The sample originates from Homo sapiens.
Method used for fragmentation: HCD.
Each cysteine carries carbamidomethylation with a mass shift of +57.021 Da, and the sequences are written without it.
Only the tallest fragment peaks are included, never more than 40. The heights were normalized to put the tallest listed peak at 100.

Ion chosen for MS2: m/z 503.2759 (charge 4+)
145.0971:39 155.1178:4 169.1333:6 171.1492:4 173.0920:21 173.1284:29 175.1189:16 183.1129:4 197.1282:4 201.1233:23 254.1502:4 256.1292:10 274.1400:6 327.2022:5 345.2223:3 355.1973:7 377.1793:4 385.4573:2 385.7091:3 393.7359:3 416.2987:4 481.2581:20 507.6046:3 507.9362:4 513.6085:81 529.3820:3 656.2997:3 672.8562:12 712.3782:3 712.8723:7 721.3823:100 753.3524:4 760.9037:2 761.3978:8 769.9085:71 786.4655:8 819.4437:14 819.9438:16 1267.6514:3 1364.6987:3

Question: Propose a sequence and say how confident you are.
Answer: TATVVPPSGREEPCLLKR, 99%

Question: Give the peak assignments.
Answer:
175.12: y1
416.30: y3
529.38: y4
786.47: y6
393.74: y6++
672.86: y11++
721.38: y12++
481.26: y12+++
769.91: y13++
513.61: y13+++
819.44: y14++
173.09: b2
274.14: b3
712.38: y12-H2O++
712.87: y12-NH3++
760.90: y13-H2O++
761.40: y13-NH3++
256.13: b3-H2O
355.20: b4-H2O
145.10: a2
169.13: int. VP-CO
173.13: int. TV-CO
183.11: int. TV-H2O
197.13: int. VP
201.12: int. TV
656.30: int. PSGREE
819.94: y14++ isotope

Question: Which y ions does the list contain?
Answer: y1, y3, y4, y6, y11, y12, y13 and y14.